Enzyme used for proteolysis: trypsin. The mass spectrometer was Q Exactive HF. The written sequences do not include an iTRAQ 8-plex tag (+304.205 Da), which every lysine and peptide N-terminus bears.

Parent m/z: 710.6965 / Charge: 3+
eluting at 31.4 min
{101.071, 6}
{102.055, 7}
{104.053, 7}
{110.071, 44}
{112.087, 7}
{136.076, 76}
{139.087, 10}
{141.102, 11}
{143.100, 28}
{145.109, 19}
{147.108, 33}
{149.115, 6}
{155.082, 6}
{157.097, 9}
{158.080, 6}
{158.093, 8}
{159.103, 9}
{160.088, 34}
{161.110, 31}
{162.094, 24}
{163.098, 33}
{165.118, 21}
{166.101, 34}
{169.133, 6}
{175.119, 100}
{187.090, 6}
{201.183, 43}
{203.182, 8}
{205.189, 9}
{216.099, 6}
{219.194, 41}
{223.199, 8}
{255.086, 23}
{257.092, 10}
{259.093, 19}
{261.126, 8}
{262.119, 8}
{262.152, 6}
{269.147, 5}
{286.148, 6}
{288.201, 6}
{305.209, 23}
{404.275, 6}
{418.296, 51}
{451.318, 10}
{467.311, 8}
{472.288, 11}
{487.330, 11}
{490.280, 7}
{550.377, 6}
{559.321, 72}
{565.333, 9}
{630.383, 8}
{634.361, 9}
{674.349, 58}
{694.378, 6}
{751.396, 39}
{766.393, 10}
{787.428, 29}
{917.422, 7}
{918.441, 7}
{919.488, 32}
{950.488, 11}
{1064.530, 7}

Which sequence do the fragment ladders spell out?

Converting the precursor at m/z 710.6965 (3+) to neutral mass gives 2129.068 Da.

y ladder, starting at 19.018 for water plus a proton, read from the C-terminus:
y1 175.119: +156.101 = R
y(n) 472.288: +297.169 = unidentified residues
y(n) 559.321: +87.033 = S
y(n) 674.349: +115.028 = D
y(n) 787.428: +113.079 = L/I
y(n) 950.488: +163.060 = Y
y(n) 1064.530: +114.042 = N
Last y ion to MH+: 1065.54 = unidentified residues

For the b series, read from the N-terminus and start from a proton (1.007):
b1 418.296: +417.289 = L/I with the terminal +304.21
b2 565.333: +147.037 = M(+15.99)
b3 694.378: +129.045 = E
b4 751.396: +57.018 = G
b6 919.488: +168.092 = perhaps A + P (order unknown)

From b 919.488, y 1064.530 and the neutral mass: 147.06 = F

Reading, N- to C-terminus: LM(+15.99)EG[168.092 Da]FNYLDS[297.169 Da]R (unresolved stretches are given as masses). L = Leu or Ile.

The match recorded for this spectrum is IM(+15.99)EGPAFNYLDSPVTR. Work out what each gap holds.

- PA: calculated 168.090, observed 168.092
- PVT: calculated 297.169, observed 297.169
Total: 2129.077 Da calculated, 2129.068 Da from the precursor.

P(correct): 99%
Interpreted peaks: 175.119: y1+ | 136.076: Y immonium | 559.321: y5+ | 674.349: y6+ | 418.296: b1+ | 751.396: b4+ | 919.488: b6+ | 787.428: y7+ | 472.288: y4+ | 950.488: y8+ | 565.333: b2+ | 262.119: FN internal | 158.093: y1-NH3+ | 112.087: R-NH3 immonium | 1064.530: y9+ | 102.055: E immonium | 104.053: M immonium | 694.378: b3+ | 155.082: GP internal